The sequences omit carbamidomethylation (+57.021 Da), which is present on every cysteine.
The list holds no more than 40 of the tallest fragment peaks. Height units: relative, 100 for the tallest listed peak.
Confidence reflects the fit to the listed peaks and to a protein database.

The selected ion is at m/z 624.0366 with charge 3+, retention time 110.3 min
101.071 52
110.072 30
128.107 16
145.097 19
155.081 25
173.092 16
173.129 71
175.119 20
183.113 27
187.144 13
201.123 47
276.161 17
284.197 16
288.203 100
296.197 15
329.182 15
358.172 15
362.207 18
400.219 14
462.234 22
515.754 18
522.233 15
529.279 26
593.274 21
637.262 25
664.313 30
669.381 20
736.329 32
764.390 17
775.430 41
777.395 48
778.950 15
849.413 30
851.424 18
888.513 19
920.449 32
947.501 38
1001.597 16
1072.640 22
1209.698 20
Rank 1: VTLPLHHALIGTTLDIR, probability 0.99
Modified residues: none
Theoretical neutral mass: 1869.0836 Da
Mass error: +2.3 ppm
Intensity explained: 45%
Bonds covered: 9 of 16
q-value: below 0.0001
Measured neutral mass: 1869.088 Da
Order not shown by the fragments: V1-T2, P4-H6, G11-D15
Peak annotations:
m/z 288.203: y2+
m/z 173.129: a2+
m/z 201.123: b2+
m/z 775.430: y7+
m/z 110.072: immonium H
m/z 183.113: b2-H2O+
m/z 1072.640: y10+
m/z 669.381: int. PLHHAL
m/z 175.119: y1+
m/z 1209.698: y11+
m/z 888.513: y8+
m/z 1001.597: y9+
m/z 284.197: int. LIG
m/z 296.197: b3-H2O+
m/z 778.950: y14++
Probably co-isolated: ATQGILAMWEK/2 at m/z 624.33, with b2+ 173.092, b4+ 358.172, y3+ 462.234, y4+ 593.274, y5+ 664.313, y6+ 777.395, y8+ 947.501

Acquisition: Sample species: Chlamydomonas reinhardtii. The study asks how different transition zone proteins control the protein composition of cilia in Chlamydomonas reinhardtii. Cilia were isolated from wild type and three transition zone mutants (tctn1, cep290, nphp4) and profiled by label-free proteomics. Digest: trypsin. Mass spectrometer: Q Exactive HF. Fragmentation method: HCD.